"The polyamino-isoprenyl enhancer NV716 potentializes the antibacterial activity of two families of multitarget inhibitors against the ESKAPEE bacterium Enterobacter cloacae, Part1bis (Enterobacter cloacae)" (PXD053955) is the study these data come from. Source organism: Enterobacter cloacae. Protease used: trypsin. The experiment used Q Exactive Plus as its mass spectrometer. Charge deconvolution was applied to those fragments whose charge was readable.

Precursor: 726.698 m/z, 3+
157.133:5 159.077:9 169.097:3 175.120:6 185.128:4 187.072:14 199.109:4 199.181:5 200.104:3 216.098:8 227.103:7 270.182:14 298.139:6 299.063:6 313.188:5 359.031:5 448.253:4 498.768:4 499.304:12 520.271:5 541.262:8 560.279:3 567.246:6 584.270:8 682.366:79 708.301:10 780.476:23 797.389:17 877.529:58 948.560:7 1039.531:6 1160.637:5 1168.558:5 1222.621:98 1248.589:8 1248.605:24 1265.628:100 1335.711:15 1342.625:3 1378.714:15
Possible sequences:
1) GEENTGVILPEAK(carb)DPHTTAR (confidence 0.40)
Observed mass: 2177.072 Da
Marked peaks: a2 at 159.077; y1 at 175.120; b2 at 187.072; int PE-CO at 199.109; int NT at 216.098; int PE at 227.103; int GVI at 270.182; int PEA at 298.139; y4 at 448.253; y9^2 at 520.271; int PEAK(carb)D at 584.270; y6 at 682.366; y7 at 797.389; y9 at 1039.531; y11 at 1265.628; y12 at 1378.714